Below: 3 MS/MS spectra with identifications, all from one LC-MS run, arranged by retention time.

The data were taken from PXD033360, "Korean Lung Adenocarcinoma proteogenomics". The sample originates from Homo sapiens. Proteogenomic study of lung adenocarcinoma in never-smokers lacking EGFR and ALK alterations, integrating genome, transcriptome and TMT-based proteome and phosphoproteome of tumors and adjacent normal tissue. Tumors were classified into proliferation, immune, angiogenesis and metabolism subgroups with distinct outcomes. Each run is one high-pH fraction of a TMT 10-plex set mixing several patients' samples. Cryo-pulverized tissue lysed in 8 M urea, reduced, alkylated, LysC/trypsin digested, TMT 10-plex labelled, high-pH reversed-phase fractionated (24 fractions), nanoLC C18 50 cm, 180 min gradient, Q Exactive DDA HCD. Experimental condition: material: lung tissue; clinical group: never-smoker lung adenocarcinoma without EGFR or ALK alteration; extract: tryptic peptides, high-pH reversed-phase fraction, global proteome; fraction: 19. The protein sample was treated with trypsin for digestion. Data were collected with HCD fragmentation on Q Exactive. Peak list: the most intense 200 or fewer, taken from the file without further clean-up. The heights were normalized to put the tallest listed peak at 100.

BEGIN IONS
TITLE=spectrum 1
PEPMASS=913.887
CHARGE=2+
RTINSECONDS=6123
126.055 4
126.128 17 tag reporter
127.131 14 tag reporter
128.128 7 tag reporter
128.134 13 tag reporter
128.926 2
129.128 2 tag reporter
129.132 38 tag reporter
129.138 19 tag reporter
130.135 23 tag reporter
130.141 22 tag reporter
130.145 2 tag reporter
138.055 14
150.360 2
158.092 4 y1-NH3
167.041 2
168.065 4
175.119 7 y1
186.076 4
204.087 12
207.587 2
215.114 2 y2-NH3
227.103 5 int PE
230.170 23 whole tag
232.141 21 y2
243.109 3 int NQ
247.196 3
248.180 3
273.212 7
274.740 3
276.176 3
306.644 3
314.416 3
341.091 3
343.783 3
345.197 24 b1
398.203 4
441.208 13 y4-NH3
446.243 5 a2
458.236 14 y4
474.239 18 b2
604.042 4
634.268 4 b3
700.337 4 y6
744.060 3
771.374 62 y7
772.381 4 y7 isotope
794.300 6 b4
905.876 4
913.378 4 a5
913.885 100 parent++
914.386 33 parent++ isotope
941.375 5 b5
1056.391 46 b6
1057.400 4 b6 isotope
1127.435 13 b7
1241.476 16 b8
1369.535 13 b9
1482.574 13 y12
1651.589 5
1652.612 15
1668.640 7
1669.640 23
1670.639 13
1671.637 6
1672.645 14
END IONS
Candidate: [TMT6plex]-DEC[Carbamidomethyl]C[Carbamidomethyl]FDANQPEGR [high, 99%]
Elemental formula: C70[13C]4H112N21[15N]O28S2; Bond coverage: 11 of 12

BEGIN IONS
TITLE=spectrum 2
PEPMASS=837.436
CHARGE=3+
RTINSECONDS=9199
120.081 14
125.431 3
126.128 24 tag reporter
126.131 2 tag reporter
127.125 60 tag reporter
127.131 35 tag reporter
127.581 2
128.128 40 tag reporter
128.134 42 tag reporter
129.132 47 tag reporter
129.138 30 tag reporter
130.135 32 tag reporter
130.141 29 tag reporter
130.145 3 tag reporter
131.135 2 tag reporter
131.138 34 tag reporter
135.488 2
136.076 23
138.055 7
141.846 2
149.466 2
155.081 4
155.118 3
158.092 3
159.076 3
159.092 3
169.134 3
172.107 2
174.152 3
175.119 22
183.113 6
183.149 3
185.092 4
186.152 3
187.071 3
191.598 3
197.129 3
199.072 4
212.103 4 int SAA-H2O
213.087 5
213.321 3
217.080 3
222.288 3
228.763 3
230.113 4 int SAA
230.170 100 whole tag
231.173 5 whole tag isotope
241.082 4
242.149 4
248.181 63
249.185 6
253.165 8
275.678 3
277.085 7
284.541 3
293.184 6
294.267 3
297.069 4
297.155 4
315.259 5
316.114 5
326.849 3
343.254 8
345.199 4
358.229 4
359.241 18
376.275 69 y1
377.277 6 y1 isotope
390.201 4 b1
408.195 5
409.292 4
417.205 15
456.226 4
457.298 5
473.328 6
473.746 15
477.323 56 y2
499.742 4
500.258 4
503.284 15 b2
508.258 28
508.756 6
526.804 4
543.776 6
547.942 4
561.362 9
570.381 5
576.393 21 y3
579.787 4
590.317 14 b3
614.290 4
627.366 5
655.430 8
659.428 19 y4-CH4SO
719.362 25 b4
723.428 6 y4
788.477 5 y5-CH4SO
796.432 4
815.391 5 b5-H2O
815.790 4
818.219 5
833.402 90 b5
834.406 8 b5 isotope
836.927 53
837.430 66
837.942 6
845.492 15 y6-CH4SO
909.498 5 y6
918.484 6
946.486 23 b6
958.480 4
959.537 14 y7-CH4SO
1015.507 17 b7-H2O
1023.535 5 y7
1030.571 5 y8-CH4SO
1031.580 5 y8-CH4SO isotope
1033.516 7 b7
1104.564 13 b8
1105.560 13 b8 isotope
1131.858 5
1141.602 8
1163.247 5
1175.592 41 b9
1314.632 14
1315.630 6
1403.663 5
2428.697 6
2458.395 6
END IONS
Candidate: [TMT6plex]-C[Carbamidomethyl]LSENISAAIQANGEM[Oxidation]VTK[TMT6plex] [high, 99%]
Elemental formula: C99[13C]8H182N26[15N]2O36S2; Bond coverage: 15 of 18

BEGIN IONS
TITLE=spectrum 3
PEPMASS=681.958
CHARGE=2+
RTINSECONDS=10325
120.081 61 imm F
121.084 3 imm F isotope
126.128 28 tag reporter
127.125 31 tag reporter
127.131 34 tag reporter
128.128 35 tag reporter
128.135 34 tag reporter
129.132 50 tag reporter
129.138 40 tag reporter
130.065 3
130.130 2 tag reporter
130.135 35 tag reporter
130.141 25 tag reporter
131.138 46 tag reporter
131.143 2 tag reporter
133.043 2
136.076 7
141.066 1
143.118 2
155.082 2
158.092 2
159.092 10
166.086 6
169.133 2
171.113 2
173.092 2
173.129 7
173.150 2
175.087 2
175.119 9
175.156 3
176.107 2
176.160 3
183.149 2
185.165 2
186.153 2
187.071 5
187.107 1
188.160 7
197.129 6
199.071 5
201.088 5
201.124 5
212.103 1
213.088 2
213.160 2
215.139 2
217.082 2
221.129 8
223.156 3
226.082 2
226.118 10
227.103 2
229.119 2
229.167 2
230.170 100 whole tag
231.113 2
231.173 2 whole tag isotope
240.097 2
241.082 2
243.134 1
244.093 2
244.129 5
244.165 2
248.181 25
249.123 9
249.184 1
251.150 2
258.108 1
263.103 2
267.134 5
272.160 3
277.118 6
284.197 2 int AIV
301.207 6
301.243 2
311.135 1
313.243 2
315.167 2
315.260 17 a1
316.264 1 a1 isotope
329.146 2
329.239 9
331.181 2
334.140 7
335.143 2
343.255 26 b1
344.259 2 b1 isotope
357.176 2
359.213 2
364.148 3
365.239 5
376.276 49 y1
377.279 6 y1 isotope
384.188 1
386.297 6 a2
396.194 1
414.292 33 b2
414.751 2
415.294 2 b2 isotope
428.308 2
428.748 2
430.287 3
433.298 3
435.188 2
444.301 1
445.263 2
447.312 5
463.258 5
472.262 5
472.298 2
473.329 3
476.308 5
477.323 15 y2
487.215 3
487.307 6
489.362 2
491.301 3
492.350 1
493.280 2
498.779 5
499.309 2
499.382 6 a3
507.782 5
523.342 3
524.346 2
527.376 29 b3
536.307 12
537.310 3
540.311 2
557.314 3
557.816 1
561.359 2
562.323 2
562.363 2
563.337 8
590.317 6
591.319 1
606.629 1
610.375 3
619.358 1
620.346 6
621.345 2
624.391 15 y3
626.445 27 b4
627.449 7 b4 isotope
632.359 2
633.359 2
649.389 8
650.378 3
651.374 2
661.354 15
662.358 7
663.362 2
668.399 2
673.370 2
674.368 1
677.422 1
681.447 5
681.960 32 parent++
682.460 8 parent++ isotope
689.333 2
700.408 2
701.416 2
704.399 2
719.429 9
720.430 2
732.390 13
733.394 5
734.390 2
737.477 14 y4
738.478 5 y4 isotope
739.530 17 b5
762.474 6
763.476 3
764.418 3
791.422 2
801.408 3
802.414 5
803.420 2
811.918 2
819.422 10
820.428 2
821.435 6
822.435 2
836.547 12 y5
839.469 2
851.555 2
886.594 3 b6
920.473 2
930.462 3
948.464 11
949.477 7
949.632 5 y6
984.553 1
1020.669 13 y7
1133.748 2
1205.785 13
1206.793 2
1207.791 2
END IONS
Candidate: [TMT6plex]-LAIVLFTK[TMT6plex] [high, 99%]
Elemental formula: C61[13C]8H117N11[15N]2O14; Bond coverage: 7 of 7